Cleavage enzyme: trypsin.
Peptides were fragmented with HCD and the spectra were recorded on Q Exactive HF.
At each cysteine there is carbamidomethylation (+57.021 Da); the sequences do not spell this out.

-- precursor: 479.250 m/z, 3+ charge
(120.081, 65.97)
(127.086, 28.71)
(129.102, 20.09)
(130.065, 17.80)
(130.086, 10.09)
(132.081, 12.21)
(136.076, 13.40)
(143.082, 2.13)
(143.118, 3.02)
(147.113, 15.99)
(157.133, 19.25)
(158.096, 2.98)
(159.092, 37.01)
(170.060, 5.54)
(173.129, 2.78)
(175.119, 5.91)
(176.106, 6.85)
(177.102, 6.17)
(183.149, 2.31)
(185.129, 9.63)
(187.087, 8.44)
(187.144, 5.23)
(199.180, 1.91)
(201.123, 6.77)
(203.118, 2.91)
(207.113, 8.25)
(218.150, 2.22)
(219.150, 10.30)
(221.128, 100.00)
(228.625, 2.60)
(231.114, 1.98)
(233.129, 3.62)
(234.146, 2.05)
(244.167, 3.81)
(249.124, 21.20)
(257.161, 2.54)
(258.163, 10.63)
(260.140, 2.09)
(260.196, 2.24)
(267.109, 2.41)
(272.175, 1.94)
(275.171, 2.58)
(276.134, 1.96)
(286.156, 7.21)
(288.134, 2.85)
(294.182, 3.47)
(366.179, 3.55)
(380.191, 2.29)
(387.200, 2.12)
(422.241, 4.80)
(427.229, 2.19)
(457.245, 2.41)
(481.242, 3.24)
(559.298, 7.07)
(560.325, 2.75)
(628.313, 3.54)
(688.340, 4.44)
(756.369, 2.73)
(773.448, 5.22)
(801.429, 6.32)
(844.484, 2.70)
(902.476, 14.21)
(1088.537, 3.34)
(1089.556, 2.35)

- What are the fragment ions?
  - y1 +K, 147.113
- y2 +Q, 275.171
- y3 +F, 422.241
- y4 +H, 559.298
- y5 +E, 688.340
- y6 +L, 801.429
- y7 +T, 902.476
- y8 +W, 1088.537
- b2 +TF, 249.124
- y1-H2O, 129.102
- y1-NH3, 130.086
- y2-H2O, 257.161
- b2-H2O, 231.114
- a2, 221.128
- int WT-CO, 260.140
- int EH, 267.109
- int FQ, 276.134
- int VW, 286.156
- int WT, 288.134
- int LEH, 380.191
- int VWT, 387.200
- int TLEH, 481.242
- F immonium, 120.081
- W immonium, 159.092

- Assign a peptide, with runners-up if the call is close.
  TFVWTLEHFQK
P(correct): 99%

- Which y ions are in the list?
  y1, y2, y3, y4, y5, y6, y7 and y8.